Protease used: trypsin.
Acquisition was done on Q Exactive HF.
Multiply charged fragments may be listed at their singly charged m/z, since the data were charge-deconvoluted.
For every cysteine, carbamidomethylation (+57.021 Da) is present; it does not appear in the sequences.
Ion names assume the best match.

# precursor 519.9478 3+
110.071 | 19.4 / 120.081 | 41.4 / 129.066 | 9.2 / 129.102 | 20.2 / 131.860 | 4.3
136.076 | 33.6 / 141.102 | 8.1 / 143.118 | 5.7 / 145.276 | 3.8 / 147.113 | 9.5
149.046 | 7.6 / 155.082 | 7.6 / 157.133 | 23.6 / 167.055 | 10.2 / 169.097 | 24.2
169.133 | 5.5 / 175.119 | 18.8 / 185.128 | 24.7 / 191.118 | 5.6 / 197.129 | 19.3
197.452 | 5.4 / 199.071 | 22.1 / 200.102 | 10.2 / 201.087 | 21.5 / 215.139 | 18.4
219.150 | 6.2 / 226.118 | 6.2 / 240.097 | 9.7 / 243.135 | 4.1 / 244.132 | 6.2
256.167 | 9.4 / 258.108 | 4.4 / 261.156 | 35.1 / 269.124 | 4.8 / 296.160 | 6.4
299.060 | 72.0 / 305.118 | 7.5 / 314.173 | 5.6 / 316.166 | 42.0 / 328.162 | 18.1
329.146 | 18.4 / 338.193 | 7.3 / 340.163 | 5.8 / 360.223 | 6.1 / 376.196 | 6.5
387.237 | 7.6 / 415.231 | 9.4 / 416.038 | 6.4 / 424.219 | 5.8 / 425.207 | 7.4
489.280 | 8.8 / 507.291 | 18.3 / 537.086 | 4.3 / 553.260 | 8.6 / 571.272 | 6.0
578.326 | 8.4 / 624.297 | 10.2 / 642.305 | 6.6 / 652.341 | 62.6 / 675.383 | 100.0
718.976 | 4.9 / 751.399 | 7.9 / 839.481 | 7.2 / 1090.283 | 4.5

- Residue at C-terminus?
  Lysine, written K.

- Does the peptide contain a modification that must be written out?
  No reportable modification.

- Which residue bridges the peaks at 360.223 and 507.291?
  Delta = 147.068; match: phenylalanine (F) (residue mass 147.068).

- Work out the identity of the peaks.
  147.113 y1 +K
261.156 y2 +N
360.223 y3 +V
507.291 y4 +F
578.326 y5 +A
675.383 y6 +P
338.193 y6++
243.135 b2 +EL
314.173 b3 +A
571.272 b5 +EQ
642.305 b6 +A
129.102 y1-H2O
244.132 y2-NH3
489.280 y4-H2O
296.160 b3-H2O
425.207 b4-H2O
553.260 b5-H2O
624.297 b6-H2O
215.139 a2
316.166 internal PAF
328.162 internal QAQ
329.146 internal AEQ
415.231 internal PAFV
120.081 imm F

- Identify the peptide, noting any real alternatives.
  ELAEQAQLPAFVNK
Certainty: 0.99